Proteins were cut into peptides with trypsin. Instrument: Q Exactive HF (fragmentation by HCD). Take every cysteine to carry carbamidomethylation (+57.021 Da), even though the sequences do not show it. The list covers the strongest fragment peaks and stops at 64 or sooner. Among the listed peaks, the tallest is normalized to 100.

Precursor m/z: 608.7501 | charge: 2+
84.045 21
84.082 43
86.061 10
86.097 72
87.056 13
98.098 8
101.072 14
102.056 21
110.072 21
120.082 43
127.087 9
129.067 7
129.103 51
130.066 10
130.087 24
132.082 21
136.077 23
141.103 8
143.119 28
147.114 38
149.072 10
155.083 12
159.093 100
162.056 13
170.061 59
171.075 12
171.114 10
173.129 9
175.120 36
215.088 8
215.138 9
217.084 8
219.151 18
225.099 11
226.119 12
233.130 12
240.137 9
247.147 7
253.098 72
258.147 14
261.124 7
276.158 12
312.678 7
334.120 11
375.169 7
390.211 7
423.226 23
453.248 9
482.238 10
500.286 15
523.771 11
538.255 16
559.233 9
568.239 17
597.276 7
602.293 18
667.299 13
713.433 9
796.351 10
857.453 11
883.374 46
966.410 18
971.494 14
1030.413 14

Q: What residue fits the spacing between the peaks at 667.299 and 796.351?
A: Observed difference: 129.052. Matching residue: glutamate (E). Residue mass: 129.043.

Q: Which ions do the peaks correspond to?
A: y1+ +K 147.114, y2+ +E 276.158, y3+ +F 423.226, y4+ +D 538.255, y5+ +E 667.299, y6+ +E 796.351, y7+ +S 883.374, y8+ +M[+15.9949] 1030.413, b2+ +WM[+15.9949] 334.120, y1-H2O+ 129.103, y1-NH3+ 130.087, y2-H2O+ 258.147, y8-CH4SO+ 966.410, E-H2O immonium 84.045, K-NH3 immonium 84.082, E immonium 102.056, F immonium 120.082, W immonium 159.093

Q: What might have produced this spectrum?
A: WM[+15.9949]SEEDFEK (high)

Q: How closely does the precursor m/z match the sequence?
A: The deviation from the calculated m/z of 608.7450 is +8.4 ppm.

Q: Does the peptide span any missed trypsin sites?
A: None were missed.